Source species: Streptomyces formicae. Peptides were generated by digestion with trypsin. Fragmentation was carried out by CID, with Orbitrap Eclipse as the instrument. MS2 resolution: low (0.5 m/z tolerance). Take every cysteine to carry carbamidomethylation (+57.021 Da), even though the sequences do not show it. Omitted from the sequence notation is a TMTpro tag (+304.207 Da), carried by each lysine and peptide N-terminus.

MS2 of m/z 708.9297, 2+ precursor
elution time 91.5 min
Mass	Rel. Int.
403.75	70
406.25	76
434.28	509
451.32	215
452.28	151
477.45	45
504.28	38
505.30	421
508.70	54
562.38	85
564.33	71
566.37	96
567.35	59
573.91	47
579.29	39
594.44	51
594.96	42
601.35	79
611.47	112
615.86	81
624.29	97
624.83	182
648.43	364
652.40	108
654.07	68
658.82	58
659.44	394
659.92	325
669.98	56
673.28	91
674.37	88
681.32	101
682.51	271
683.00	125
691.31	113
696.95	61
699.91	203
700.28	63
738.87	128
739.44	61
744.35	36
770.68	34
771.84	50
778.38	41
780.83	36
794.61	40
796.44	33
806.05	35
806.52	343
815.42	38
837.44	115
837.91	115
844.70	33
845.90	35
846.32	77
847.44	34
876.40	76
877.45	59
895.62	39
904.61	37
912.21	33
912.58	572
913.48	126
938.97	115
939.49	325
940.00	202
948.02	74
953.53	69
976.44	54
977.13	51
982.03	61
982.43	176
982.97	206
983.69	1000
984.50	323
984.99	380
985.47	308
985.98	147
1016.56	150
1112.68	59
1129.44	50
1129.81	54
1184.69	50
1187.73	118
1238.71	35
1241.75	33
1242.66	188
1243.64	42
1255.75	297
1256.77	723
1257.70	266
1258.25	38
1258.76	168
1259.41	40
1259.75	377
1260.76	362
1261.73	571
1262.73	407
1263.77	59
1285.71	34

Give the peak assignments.
611.47 y5
912.58 y8
983.69 y9
434.28 b1
505.30 b2
659.44 b4
806.52 b5
1016.56 b7
1129.81 b8
1242.66 b9
594.44 y5-NH3
895.62 y8-NH3
406.25 a1
699.91 parent-H2O^2
913.48 y8 M+1
984.50 y9 M+1
1243.64 b9 M+1

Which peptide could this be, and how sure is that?
- EAPGFPLLLR, confident